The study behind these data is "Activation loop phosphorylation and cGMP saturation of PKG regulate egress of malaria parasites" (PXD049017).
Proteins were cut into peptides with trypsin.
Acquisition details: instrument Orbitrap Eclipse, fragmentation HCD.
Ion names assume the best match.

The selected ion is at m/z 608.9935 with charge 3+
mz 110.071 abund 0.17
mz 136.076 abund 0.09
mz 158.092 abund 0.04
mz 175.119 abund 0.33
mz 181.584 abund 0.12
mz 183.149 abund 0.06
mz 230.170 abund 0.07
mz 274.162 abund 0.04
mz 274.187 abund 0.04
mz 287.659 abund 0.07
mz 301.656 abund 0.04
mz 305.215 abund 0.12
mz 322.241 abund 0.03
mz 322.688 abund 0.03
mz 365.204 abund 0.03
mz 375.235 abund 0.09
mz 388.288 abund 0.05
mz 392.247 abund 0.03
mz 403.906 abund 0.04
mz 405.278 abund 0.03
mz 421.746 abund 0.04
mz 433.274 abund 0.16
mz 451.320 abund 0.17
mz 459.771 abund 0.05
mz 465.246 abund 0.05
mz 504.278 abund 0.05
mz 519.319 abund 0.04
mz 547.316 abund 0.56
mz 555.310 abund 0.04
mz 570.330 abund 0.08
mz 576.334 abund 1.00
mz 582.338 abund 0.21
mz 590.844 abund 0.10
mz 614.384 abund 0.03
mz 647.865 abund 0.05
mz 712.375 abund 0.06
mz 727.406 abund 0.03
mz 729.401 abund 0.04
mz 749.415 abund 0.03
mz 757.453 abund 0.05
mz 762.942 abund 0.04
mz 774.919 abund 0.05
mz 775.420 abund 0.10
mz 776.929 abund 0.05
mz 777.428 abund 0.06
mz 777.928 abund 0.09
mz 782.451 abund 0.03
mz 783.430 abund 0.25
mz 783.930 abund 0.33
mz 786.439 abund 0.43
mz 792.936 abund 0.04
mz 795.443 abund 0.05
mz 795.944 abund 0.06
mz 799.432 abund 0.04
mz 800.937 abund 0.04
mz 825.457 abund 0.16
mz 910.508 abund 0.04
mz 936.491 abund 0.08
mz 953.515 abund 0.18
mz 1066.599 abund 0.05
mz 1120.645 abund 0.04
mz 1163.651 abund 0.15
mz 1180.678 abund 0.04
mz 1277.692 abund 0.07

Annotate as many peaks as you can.
175.119 = y1 +R, 274.187 = y2 +V, 375.235 = y3 +T, 504.278 = y4 +E, 433.274 = b1 +[TMTpro]-Q, 547.316 = b2 +N, 757.453 = b4 +PL, 158.092 = y1-17, 729.401 = y6-98, 365.204 = y6-98^2, 421.746 = y7-98^2, 1180.678 = y10-98, 590.844 = y10-98^2, 647.865 = y11-98^2, 727.406 = b10-98^2, 405.278 = a1, 519.319 = a2, 576.334 = prec-98^3, 305.215 = tag ion

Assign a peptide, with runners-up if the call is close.
- [TMTpro]-QNPLQLS[Phospho]RETVR, 98%

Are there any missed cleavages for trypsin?
1 in total, after R8.

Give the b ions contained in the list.
b1, b2 and b4.

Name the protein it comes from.
Nucleoporin NUP116/NSP116, putative (PF3D7_1473700, Q8IKA0), residues 316 to 327.